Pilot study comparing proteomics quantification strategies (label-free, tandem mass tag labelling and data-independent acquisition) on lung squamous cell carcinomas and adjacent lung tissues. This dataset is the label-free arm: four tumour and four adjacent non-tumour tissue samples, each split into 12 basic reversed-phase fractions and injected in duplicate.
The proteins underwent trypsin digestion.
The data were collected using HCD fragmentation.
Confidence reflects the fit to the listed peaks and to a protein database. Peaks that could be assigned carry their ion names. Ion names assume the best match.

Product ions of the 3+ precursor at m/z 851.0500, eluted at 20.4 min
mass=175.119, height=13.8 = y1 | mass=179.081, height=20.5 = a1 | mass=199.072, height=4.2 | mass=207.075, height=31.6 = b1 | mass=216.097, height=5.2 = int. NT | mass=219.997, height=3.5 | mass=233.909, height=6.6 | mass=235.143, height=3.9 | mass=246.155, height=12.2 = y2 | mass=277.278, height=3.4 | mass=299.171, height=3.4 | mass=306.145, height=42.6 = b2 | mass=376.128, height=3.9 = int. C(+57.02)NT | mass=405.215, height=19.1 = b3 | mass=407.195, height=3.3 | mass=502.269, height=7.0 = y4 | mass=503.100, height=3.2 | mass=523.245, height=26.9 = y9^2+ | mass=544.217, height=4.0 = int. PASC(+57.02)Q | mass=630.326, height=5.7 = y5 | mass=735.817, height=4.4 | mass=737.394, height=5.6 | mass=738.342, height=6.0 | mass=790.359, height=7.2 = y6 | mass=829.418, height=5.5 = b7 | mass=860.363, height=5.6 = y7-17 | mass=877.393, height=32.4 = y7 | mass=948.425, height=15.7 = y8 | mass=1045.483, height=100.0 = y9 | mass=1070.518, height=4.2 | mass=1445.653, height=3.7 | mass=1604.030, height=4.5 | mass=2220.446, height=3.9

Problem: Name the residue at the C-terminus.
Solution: R, that is, arginine.

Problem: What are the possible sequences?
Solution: (+43.01)-YVVVSHTAGSSC(+57.02)NTPASC(+57.02)QQQAR
ID confidence: very strong

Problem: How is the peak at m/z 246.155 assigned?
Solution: The ion at m/z 246.155 is y2, corresponding to the last 2 residues (AR), charge 1+.

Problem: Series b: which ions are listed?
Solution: b1, b2, b3 and b7.

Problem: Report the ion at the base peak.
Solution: The peak at m/z 1045.483 is y9: the last 9 residues (PASCQQQAR), charge 1+.

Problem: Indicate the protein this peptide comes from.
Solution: Peptidoglycan recognition protein 1 (PGLYRP1, O75594), residues 56 to 78.